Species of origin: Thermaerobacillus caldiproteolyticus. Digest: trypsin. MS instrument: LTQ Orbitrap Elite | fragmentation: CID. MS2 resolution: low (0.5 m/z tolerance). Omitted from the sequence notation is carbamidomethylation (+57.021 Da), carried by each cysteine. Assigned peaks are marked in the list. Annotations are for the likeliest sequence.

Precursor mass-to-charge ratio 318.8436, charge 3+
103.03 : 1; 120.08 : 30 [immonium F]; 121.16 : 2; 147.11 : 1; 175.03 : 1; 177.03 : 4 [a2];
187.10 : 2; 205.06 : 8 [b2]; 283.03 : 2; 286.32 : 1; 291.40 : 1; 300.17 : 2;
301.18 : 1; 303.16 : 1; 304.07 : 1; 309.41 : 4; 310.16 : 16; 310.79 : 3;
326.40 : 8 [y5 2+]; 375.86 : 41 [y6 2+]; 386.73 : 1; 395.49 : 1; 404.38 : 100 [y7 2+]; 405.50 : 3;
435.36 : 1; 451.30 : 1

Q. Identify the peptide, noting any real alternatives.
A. FGVSNFKR - 99%

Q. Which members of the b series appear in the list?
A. b2.